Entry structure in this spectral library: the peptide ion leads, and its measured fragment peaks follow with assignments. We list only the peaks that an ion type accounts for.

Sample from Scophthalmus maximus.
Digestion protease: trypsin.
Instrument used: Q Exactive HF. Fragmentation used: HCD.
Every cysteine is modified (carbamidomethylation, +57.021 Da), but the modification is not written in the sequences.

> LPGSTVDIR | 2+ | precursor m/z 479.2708
* (422.730; 100) y8^2
* (747.400; 64) y7
* (288.203; 62) y2
* (844.455; 24) y8
* (557.256; 18) internal PGSTVD
* (183.149; 16) a2
* (690.376; 13) y6
* (175.119; 11) y1
* (413.727; 10) y8-18^2
* (201.123; 10) internal TV
* (155.081; 10) internal PG
* (670.339; 9) b7
* (603.346; 8) y5
* (211.144; 8) b2
* (242.113; 4) internal PGS
* (502.299; 4) y4
* (403.231; 3) y3
* (127.087; 3) internal PG-28
* (183.114; 2) internal TV-18
ID confidence: 0.99